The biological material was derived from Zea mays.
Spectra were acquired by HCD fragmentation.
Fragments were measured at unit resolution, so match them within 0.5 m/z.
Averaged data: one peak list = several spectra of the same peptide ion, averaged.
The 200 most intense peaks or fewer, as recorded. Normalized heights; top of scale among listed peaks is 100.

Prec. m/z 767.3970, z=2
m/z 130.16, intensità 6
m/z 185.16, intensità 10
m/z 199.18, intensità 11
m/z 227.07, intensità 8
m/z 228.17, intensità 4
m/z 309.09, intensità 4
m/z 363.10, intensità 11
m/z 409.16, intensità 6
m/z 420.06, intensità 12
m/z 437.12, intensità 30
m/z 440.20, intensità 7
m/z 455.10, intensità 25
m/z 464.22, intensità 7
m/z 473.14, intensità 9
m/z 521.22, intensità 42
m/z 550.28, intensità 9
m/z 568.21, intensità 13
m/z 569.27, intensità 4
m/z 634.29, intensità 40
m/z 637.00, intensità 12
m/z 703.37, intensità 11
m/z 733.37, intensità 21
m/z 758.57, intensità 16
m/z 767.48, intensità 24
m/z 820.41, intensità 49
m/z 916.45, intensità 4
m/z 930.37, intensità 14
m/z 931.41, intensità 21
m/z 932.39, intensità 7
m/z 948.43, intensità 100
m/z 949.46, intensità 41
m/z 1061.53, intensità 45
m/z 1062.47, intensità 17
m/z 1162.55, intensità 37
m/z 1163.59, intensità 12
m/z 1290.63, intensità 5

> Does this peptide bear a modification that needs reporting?
Nope.

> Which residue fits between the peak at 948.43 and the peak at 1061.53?
That is a gap of 113.10, so it matches leucine or isoleucine (L/I) (residue mass 113.08).

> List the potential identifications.
ENQTIQSVLGTSTR (prob. 99%)

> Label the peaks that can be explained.
363.10 is y3 +STR, 464.22 is y4 +T, 521.22 is y5 +G, 634.29 is y6 +L, 733.37 is y7 +V, 820.41 is y8 +S, 948.43 is y9 +Q, 1061.53 is y10 +I, 1162.55 is y11 +T, 1290.63 is y12 +Q, 703.37 is y13^2+ +N, 473.14 is b4, 930.37 is y9-H2O, 931.41 is y9-NH3, 637.00 is y12-H2O^2+, 227.07 is b2-NH3, 455.10 is b4-H2O, 568.21 is b5-H2O, 758.57 is parent-H2O^2+, 932.39 is y9-NH3 isotope, 949.46 is y9 isotope, 1062.47 is y10 isotope, 1163.59 is y11 isotope

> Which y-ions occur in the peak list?
y3, y4, y5, y6, y7, y8, y9, y10, y11, y12 and y13.